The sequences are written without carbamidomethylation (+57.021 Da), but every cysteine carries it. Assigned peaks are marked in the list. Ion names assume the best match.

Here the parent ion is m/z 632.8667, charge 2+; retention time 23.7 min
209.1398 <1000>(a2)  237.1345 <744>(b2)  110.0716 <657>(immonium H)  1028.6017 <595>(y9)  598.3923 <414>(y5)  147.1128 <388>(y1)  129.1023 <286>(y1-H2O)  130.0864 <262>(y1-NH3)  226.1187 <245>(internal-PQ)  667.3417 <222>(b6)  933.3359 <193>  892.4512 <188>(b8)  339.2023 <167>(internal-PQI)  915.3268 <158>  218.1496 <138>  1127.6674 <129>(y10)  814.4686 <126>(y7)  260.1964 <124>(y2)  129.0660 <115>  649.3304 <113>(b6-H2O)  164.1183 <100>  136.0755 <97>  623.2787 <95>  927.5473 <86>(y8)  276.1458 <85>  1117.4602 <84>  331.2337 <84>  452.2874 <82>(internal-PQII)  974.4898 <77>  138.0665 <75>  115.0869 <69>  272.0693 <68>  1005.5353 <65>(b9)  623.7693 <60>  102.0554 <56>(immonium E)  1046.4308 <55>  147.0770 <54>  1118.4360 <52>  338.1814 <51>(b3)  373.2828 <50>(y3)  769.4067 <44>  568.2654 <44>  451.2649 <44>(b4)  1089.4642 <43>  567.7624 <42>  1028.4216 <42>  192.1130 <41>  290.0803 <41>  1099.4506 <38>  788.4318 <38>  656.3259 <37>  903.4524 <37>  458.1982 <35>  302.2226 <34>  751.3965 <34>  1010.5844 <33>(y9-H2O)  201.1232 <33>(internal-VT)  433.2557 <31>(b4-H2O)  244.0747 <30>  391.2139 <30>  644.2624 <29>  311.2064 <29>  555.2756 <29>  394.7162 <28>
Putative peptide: HVTLSEPQIIK (99%)
Formula: C57H97N15O17
Mass error: +0.1 ppm
Explained intensity: 72%
Cleavages seen: 8 of 10
Residues whose order the peaks leave open: S5-E6, P7-Q8

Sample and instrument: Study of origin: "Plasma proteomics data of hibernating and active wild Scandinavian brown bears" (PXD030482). Sample origin: Ursus arctos arctos. Experimental condition: material: blood plasma (EDTA); extract: 50K MWCO filter permeate. The protein sample was treated with trypsin for digestion. Setup: Q Exactive HF, HCD.